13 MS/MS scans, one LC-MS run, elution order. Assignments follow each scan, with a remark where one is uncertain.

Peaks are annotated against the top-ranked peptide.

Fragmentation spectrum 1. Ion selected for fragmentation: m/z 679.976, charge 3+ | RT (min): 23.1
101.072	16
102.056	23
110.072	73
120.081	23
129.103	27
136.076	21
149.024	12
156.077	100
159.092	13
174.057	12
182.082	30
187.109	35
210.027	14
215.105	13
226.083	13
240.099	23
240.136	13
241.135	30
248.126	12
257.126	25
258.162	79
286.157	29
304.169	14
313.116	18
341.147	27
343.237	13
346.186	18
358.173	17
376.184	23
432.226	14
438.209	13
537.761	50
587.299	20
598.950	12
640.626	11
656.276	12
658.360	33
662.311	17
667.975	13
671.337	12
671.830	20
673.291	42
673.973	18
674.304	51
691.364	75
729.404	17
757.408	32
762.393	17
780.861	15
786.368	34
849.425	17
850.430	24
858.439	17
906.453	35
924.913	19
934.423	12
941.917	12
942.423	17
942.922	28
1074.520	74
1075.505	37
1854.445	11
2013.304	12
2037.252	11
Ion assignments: 156.077 (y1), 691.364 (y6), 1074.520 (y11-NH3), 110.072 (imm. H), 674.304 (parent-NH3^3), 537.761 (y11-NH3^2), 906.453 (y9), 942.922 (b19^2 iso2), 102.056 (a1), 120.081 (imm. F), 673.973 (parent-H2O^3), 313.116 (b3-H2O), 346.186 (y6^2), 849.425 (y8), 942.423 (b19^2 iso1), 762.393 (y7), 101.072 (imm. Q), 780.861 (y16^2), 226.083 (b2-H2O), 438.209 (y4), 598.950 (y18^3), 941.917 (b19^2)
Top candidate: ENSFSHTSGNAGSAPRPGQH
Probability correct: 0.90
Lower-ranked matches: none
Termini: one end was not made by the enzyme

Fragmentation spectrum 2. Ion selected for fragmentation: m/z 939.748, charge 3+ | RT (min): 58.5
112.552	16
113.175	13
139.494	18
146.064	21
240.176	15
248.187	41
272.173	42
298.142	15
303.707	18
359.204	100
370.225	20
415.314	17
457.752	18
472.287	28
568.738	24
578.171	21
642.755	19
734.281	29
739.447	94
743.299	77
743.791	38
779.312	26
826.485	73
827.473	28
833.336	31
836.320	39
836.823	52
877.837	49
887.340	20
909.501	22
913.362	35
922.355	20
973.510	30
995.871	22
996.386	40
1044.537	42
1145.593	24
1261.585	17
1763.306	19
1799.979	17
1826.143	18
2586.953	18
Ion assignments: no ion series assigned
Top candidate: no reliable match

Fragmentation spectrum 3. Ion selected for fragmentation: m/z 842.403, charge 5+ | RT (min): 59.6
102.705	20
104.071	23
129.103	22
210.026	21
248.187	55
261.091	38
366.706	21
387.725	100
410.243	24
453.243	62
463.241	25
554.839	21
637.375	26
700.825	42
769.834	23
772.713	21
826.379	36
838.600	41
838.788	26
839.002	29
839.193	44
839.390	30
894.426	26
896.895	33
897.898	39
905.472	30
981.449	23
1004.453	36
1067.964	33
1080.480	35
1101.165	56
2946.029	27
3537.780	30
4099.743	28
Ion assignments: 387.725 (b7^2), 453.243 (b8^2), 1101.165 (y29^3), 700.825 (y13^2), 838.600 (parent-NH3^5), 1067.964 (y19^2), 896.895 (y16^2), 905.472 (b8), 637.375 (b6)
Top candidate: QRPGVVHMPNNDLELDKQQDVYNDGQRDEDSAQPAAR selected as M+2
Probability correct: 0.55
Lower-ranked matches: something unlisted - 0.45

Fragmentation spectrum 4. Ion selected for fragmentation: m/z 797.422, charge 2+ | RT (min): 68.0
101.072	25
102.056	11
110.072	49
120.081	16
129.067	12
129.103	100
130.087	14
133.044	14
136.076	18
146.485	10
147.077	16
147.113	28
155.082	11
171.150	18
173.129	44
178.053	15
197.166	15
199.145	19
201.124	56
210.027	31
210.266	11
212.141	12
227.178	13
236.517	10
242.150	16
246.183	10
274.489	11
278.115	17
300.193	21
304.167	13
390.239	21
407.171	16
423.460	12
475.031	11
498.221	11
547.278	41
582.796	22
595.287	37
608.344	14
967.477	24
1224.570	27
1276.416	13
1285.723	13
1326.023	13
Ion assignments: 129.103 (y1-H2O), 147.113 (y1), 101.072 (imm. Q), 967.477 (y9), 390.239 (y4), 120.081 (imm. F), 130.087 (y1-NH3), 608.344 (y6), 102.056 (imm. E), 246.183 (y2)
Top candidate: KIQAGEMVEFASGVK
Probability correct: 0.90
Lower-ranked matches: none
Termini: one end was not made by the enzyme

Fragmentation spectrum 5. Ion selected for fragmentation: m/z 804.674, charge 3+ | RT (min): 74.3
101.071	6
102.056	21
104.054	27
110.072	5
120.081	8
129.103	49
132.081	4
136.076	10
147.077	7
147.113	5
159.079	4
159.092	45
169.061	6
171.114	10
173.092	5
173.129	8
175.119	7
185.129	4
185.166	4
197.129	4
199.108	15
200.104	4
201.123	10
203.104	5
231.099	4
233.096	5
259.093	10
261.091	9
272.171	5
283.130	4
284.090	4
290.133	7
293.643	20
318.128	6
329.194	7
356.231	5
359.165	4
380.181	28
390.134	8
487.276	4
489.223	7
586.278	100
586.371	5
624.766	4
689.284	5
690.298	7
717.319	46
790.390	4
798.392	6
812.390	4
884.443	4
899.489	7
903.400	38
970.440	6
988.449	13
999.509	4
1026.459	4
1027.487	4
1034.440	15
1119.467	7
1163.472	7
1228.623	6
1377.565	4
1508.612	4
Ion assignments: 586.278 (y5), 717.319 (y6), 159.092 (imm. W), 903.400 (y7), 104.054 (imm. M), 102.056 (imm. E), 293.643 (y5^2), 1034.440 (y8), 988.449 (b9), 259.093 (internal-EE), 261.091 (internal-ME), 390.134 (internal-MEE), 489.223 (y4), 175.119 (y1), 329.194 (y3), 1163.472 (y9), 290.133 (internal-MW-CO), 970.440 (b9-H2O), 101.071 (imm. Q), 318.128 (internal-MW), 272.171 (y2), 356.231 (b3), 689.284 (b12^2), 233.096 (internal-ME-CO), 1508.612 (b13), 359.165 (y6^2), 231.099 (internal-EE-CO), 487.276 (b4), 624.766 (b11^2), 1377.565 (b12)
Top candidate: KVQMENNGSMEEMWMPC(+57.02)GPR selected as M+1
Probability correct: 0.99
Lower-ranked matches: none

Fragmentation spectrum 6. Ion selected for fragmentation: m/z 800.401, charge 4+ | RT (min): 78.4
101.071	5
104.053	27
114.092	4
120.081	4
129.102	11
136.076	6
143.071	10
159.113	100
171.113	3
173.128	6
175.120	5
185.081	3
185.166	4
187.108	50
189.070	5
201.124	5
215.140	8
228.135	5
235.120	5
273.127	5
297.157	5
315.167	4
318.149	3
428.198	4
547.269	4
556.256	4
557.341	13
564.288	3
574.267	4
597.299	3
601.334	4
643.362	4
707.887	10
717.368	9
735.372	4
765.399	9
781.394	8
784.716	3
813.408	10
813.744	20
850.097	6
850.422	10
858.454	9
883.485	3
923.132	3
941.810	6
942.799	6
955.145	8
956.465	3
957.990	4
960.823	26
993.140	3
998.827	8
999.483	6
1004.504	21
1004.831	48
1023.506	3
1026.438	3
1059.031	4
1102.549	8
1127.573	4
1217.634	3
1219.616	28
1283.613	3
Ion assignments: 159.113 (a2), 187.108 (b2), 1004.831 (y29^3 iso1), 1219.616 (y23^2), 104.053 (imm. M), 960.823 (y28^3), 1004.504 (y29^3), 813.744 (y23^3 iso1), 557.341 (y10^2), 813.408 (y23^3), 707.887 (y13^2), 765.399 (y14^2), 858.454 (y16^2), 1102.549 (y21^2), 941.810 (y27^3), 173.128 (internal-TV-CO), 297.157 (internal-QSV-H2O), 201.124 (internal-TV), 101.071 (imm. Q), 175.120 (y1), 235.120 (internal-PH), 189.070 (internal-MG), 228.135 (internal-VQ), 315.167 (internal-QSV), 735.372 (y21^3), 1059.031 (y20^2), 643.362 (y12^2), 957.990 (y18^2), 1283.613 (b13), 171.113 (internal-GL), 1023.506 (y19^2), 318.149 (b3)
Top candidate: SVMGGTVQPHSAMAQSVDEGDLEAGLVSIRR selected as M+1
Probability correct: 0.90
Lower-ranked matches: none

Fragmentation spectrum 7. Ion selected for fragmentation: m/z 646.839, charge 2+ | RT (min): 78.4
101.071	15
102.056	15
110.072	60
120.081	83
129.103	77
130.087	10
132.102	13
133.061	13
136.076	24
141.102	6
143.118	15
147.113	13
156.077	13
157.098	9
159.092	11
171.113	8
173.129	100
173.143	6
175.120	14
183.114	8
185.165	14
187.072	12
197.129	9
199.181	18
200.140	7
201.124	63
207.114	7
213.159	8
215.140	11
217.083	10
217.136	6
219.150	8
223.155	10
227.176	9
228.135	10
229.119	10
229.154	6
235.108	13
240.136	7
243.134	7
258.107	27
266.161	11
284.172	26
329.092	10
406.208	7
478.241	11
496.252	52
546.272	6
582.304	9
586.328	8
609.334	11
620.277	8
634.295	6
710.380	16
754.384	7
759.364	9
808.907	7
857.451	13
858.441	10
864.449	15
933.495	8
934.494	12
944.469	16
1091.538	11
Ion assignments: 173.129 (a2), 120.081 (imm. F), 129.103 (y1-H2O), 201.124 (b2), 110.072 (imm. H), 496.252 (y4), 284.172 (y2), 710.380 (y6), 944.469 (y8), 235.108 (internal-FS), 147.113 (y1), 857.451 (y7), 1091.538 (y9), 215.140 (internal-TI), 609.334 (y5), 478.241 (y4-H2O), 266.161 (y2-H2O), 130.087 (y1-NH3), 197.129 (internal-TI-H2O), 183.114 (b2-H2O), 207.114 (internal-FS-CO), 546.272 (y9^2)
Top candidate: SIFSFTIPDHK selected as M+1
Probability correct: 0.99
Lower-ranked matches: none

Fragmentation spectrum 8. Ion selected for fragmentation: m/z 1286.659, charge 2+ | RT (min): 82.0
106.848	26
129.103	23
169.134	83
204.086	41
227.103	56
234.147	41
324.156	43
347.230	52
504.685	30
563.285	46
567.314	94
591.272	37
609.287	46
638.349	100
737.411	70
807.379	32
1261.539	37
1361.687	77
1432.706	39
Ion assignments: 638.349 (y6), 567.314 (y5), 1361.687 (y13), 737.411 (y7), 227.103 (internal-PE), 347.230 (y3), 609.287 (b6), 324.156 (internal-PEP), 234.147 (y2), 591.272 (b6-H2O), 129.103 (y1-H2O)
Top candidate: EGPEPVSTLQTAGPNNEIVAGYLSK selected as M+1
Probability correct: 0.90
Lower-ranked matches: none

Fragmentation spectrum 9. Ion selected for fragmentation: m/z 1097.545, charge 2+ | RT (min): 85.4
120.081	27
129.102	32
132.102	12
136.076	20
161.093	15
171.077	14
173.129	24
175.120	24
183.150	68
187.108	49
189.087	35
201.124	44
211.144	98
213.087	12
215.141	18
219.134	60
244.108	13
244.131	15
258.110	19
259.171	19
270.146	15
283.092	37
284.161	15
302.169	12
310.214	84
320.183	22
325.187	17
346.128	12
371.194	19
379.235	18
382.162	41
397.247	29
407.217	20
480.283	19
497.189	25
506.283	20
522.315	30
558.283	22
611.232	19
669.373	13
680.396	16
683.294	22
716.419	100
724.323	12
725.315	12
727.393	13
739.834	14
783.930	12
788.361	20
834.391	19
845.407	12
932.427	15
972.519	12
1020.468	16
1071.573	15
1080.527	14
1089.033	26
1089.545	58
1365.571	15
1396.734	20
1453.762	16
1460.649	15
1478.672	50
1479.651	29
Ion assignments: 716.419 (y7), 310.214 (internal-PIV), 219.134 (y2), 1478.672 (b13), 201.124 (b2), 397.247 (internal-PIVS), 120.081 (imm. F), 1089.033 (parent-NH3^2), 173.129 (a2), 558.283 (b5), 683.294 (b12^2), 320.183 (y3), 788.361 (b14^2), 506.283 (y5), 407.217 (y4), 834.391 (b7), 1020.468 (b9), 1460.649 (b13-H2O), 1365.571 (b12), 739.834 (b13^2), 302.169 (y3-H2O), 132.102 (y1), 346.128 (internal-TED)
Top candidate: SLDKNFEGETEDIPIVSTSL
Probability correct: 0.99
Lower-ranked matches: none
Termini: one end was not made by the enzyme

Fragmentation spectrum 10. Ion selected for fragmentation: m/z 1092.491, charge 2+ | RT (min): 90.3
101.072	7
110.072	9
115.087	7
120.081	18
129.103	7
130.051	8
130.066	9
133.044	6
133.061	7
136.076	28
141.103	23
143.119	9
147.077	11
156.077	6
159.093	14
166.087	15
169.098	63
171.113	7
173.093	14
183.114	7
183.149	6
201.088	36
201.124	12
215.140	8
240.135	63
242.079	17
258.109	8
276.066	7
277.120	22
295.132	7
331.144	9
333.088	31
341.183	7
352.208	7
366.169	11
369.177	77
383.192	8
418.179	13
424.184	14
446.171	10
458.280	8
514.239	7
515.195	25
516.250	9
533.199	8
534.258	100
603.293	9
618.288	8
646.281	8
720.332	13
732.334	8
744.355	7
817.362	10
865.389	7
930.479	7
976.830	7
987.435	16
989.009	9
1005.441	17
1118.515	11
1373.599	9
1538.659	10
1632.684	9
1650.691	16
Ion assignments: 534.258 (y5), 369.177 (internal-PAAE), 240.135 (internal-PAA), 333.088 (b3), 515.195 (b5-H2O), 277.120 (y2-H2O), 120.081 (imm. F), 1650.691 (b15), 166.087 (y1), 159.093 (imm. W), 720.332 (y6), 418.179 (a4), 366.169 (y3), 446.171 (b4), 1632.684 (b15-H2O), 331.144 (internal-C(+57.02)GL), 516.250 (y5-H2O), 603.293 (internal-PGPHVD), 110.072 (imm. H), 533.199 (b5), 646.281 (b6), 295.132 (y2), 865.389 (b16-H2O^2), 276.066 (b2), 133.044 (imm. C(cam))
Top candidate: DC(+57.02)GLSLPGPHVDESWPAAEF
Probability correct: 0.99
Lower-ranked matches: none
Termini: one end was not made by the enzyme

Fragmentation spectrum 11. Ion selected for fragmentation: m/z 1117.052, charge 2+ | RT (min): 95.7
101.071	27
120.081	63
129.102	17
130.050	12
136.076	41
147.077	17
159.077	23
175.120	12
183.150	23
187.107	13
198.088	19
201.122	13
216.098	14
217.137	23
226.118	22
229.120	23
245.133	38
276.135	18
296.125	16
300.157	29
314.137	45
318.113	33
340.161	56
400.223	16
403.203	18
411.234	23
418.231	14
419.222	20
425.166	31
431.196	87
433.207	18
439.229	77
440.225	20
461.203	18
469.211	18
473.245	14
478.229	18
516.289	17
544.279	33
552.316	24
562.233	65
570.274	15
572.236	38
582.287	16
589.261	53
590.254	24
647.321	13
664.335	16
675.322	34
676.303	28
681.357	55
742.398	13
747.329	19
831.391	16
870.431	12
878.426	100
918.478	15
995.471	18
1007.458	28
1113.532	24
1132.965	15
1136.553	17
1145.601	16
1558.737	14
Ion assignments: 878.426 (y8), 431.196 (b4), 439.229 (internal-PQNV), 120.081 (imm. F), 340.161 (internal-PQN), 681.357 (internal-PQNVIE), 589.261 (internal-PTDFQ), 314.137 (internal-PTD), 245.133 (b2), 675.322 (b6), 544.279 (b5), 318.113 (internal-MAD), 300.157 (internal-ADI), 1007.458 (y9), 101.071 (imm. Q), 552.316 (internal-PQNVI), 1113.532 (b10), 217.137 (a2), 461.203 (internal-PTDF), 403.203 (a4), 516.289 (a5), 400.223 (y4-H2O), 296.125 (internal-PTD-H2O), 418.231 (y4)
Top candidate: IMADIMPQNVIEPTDFQSAL
Probability correct: 0.90
Lower-ranked matches: none
Termini: one end was not made by the enzyme

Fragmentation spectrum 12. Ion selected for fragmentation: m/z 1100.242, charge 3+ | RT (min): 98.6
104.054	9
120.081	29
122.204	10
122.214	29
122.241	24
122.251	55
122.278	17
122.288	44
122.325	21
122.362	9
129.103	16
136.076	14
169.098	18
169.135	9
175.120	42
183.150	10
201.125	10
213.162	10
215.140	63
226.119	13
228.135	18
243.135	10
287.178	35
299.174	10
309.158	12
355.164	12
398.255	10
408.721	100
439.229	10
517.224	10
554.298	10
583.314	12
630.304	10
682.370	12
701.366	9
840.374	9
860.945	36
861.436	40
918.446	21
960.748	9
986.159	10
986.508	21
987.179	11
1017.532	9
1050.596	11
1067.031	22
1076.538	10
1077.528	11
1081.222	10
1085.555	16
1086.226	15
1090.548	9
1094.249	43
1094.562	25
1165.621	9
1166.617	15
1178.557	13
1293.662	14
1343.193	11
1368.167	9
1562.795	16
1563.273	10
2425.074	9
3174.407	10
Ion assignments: 408.721 (y6^2), 1094.249 (parent-NH3^3), 175.120 (y1), 860.945 (y14^2), 287.178 (y4^2), 120.081 (imm. F), 918.446 (y15^2), 1166.617 (b11 iso1), 1293.662 (y23^2), 583.314 (b11^2), 1343.193 (y24^2), 1050.596 (b10), 213.162 (b2), 1165.621 (b11)
Top candidate: VLERDVPAAVDILADILQNSSFDQDRIER selected as M+1
Probability correct: 0.90
Lower-ranked matches: none

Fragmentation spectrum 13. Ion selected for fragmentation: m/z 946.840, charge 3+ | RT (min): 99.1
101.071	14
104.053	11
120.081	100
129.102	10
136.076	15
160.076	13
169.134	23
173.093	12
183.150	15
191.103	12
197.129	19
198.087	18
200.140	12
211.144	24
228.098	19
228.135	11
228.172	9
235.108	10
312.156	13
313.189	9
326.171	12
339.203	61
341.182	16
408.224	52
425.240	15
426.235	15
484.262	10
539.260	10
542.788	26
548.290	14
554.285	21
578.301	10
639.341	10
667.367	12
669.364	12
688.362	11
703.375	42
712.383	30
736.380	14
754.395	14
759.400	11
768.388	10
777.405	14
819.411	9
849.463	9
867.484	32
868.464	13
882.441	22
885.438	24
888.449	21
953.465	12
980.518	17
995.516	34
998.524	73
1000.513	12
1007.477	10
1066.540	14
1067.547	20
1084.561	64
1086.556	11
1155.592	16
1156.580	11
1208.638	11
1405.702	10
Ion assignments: 120.081 (imm. F), 998.524 (b9), 1084.561 (y10), 339.203 (internal-PLQ), 867.484 (b8), 542.788 (y10^2), 211.144 (b2), 169.134 (internal-PV-CO), 554.285 (internal-PVDLE), 888.449 (y8), 1067.547 (y10-NH3), 197.129 (internal-PV), 980.518 (b9-H2O), 1155.592 (y11), 183.150 (a2), 426.235 (internal-PLQS), 425.240 (b4), 754.395 (b7), 101.071 (imm. Q), 1066.540 (y10-H2O), 736.380 (b7-H2O), 312.156 (internal-PVD), 667.367 (b6), 326.171 (internal-PVE), 200.140 (internal-NI-CO), 1086.556 (y20^2), 104.053 (imm. M), 228.135 (internal-NI), 759.400 (y7), 688.362 (y6), 578.301 (y11^2), 235.108 (internal-SF), 849.463 (b8-H2O)
Top candidate: IPVDLESIMPLQSFLAPVEANKENIA
Probability correct: 0.90
Lower-ranked matches: none
Termini: one end was not made by the enzyme

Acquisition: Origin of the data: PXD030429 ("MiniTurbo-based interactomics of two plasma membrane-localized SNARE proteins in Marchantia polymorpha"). Sample from Marchantia polymorpha. Protease used: trypsin. Fragmentation: HCD; instrument: Q Exactive.